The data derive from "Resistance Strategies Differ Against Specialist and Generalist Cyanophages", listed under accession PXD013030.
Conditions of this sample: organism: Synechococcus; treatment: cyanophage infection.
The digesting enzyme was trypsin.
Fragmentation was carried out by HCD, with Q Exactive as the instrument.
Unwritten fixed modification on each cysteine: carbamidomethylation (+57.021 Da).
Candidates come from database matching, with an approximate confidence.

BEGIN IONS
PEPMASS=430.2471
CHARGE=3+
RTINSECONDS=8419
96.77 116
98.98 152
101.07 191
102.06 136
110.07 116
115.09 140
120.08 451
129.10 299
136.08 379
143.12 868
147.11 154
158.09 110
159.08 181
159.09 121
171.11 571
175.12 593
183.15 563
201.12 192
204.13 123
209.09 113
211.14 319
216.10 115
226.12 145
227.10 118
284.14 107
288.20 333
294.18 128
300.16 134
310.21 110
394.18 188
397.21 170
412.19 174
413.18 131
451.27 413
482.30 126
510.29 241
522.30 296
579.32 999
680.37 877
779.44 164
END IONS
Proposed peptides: {"AVEPIVTGAYLR": "99%"}
Modified residues: none
Molecular formula: C59H97N15O17
Calculated monoisotopic mass: 1287.7187 Da
Intensity explained: 74%
Cleavages seen: 10 of 11
Precursor neutral mass: 1287.719 Da
Cleavage: one end was not made by the enzyme
Residues whose order the peaks leave open: A1-V2
Fragment annotation:
175.12  y1
288.20  y2
451.27  y3
522.30  y4
579.32  y5
680.37  y6
779.44  y7
171.11  b2
300.16  b3
397.21  b4
510.29  b5
158.09  y1-17
143.12  a2
482.30  a5
159.08  int. TG
183.15  int. PI-28
201.12  int. VT
209.09  int. EP-18
211.14  int. PI
227.10  int. EP
310.21  int. PIV
102.06  imm(E)
136.08  imm(Y)